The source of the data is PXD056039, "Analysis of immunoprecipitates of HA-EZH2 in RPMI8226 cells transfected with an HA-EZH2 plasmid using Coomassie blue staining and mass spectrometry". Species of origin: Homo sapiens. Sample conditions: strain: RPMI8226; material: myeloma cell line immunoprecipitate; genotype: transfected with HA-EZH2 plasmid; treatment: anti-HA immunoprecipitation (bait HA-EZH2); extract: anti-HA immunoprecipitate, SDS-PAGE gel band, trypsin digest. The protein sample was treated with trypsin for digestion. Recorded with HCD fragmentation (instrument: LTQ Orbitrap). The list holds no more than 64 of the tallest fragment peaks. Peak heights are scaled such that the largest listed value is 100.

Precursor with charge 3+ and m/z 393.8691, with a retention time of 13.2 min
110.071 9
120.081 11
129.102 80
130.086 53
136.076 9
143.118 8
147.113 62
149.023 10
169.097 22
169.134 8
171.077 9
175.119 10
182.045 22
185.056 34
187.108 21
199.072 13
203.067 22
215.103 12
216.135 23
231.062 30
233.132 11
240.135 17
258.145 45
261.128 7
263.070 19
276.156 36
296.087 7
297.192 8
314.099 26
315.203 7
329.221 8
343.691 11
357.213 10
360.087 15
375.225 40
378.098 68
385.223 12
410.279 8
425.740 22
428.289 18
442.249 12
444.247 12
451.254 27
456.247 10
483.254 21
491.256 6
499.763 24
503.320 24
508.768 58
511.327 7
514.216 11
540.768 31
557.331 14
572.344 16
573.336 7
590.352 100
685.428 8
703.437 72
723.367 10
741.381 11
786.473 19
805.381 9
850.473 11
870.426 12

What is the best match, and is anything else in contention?
VDDM[+15.9949]LSKVEK, probability 99%

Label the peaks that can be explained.
129.102 y1-H2O | 130.086 y1-NH3 | 147.113 y1 | 187.108 a2 | 203.067 int(DD-CO) | 215.103 b2 | 216.135 int(SK) | 231.062 int(DD) | 233.132 int(M[+15.9949]L-CO) | 258.145 y2-H2O | 261.128 int(M[+15.9949]L) | 263.070 int(DM[+15.9949]) | 276.156 y2 | 297.192 int(SKV-H2O) | 315.203 int(SKV) | 329.221 int(LSK) | 357.213 y3-H2O | 375.225 y3 | 378.098 int(DDM[+15.9949]) | 425.740 y7(2+) | 428.289 int(LSKV) | 444.247 int(SKVE) | 451.254 y8-CH4SO(2+) | 483.254 y8(2+) | 503.320 y4 | 508.768 y9-CH4SO(2+) | 540.768 y9(2+) | 572.344 y5-H2O | 590.352 y5 | 685.428 y6-H2O | 703.437 y6 | 741.381 b7-CH4SO | 786.473 y7-CH4SO | 805.381 b7 | 850.473 y7

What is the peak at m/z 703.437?
The ion y6 accounts for m/z 703.437: the last 6 residues (LSKVEK), charge 1+.

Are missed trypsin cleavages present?
Yes: after K7 (1 in all).

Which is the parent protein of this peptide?
Polycomb protein SUZ12 (SUZ12, Q15022), residues 134 to 143.